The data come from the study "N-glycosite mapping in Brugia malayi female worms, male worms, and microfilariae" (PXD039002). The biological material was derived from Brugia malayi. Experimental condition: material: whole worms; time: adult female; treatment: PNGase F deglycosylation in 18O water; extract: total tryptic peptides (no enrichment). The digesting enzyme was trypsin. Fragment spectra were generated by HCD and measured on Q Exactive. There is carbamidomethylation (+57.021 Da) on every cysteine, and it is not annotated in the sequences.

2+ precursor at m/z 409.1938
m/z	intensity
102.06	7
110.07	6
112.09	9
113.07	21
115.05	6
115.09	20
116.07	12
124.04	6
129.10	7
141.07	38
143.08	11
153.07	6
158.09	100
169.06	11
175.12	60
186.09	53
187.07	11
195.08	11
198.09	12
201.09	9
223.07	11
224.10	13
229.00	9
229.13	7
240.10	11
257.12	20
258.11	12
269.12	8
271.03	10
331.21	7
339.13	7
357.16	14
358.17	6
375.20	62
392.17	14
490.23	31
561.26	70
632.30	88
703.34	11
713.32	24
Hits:
1. NAAADAER (99%)
Molecular formula: C31H52N12O14; Theoretical neutral mass: 816.3726 Da; Error: +0.6 ppm; Cleavages seen: 6 of 7; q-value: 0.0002; Precursor neutral mass: 816.373 Da; Order not fixed by the main ion series: A6-E7
Marked peaks: 175.12 y1; 375.20 y3; 490.23 y4; 561.26 y5; 632.30 y6; 703.34 y7; 186.09 b2; 257.12 b3; 358.17 y3-17; 169.06 b2-17; 240.10 b3-17; 158.09 a2; 229.13 a3; 115.09 internal AA-28; 143.08 internal AA; 187.07 internal AD; 201.09 internal AE; 258.11 internal AAD; 102.06 imm. E; 112.09 imm. R-17